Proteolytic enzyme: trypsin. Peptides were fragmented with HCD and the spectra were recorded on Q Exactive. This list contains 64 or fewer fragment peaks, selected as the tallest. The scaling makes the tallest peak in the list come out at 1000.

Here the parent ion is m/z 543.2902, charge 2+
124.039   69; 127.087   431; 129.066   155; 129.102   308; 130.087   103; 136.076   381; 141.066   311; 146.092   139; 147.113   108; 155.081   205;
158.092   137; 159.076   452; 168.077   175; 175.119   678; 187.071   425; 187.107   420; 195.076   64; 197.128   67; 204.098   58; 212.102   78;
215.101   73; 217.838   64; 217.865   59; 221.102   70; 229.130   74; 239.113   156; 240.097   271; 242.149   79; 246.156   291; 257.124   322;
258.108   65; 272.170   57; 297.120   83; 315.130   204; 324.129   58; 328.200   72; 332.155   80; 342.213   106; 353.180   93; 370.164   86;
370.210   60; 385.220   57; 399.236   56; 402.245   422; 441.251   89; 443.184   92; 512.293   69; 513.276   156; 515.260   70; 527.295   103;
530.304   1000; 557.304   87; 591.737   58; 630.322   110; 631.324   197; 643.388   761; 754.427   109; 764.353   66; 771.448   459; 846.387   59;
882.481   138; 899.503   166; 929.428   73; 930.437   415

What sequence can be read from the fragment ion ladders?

The uncharged mass of the precursor at m/z 543.2902 (2+) is 1084.566 Da.

Beginning at water plus a proton (19.018), read the y ions from the C-terminus:
y1 175.119: +156.101 = R
y2 246.156: +71.037 = A
y? 402.245: +156.089 = a gap that fits R, or G + V (order open)
y? 530.304: +128.059 = Q
y? 643.388: +113.084 = L/I
y? 771.448: +128.060 = Q
y? 899.503: +128.055 = Q
Remainder from the last y ion to MH+: 186.07 = a gap that fits W, or A + D, or E + G (order open)

b-ion series, N-terminus onward, starting at 1.007 (a proton):
b? 187.071: +186.064 = a gap that fits W, or A + D, or E + G (order open)
b? 315.130: +128.059 = Q
b? 443.184: +128.054 = Q

These steps get as far as [gap 186.064]QQLQ[gap 156.089]AR, leaving the gaps open. L = Leu or Ile.

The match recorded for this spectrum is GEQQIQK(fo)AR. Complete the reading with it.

Gap 186.064 -> GE (186.064)
Gap 156.089 -> K(fo) (156.090)
The peptide's calculated mass is 1084.563 Da.

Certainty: 90%
Annotated peaks:
175.119	y1
246.156	y2
402.245	y3
530.304	y4
643.388	y5
771.448	y6
899.503	y7
187.071	b2
315.130	b3
443.184	b4
158.092	y1-NH3
229.130	y2-NH3
385.220	y3-NH3
512.293	y4-H2O
513.276	y4-NH3
754.427	y6-NH3
882.481	y7-NH3
297.120	b3-H2O
159.076	a2
240.097	int. EQ-H2O
242.149	int. QI
257.124	int. QQ
258.108	int. EQ
370.210	int. QQI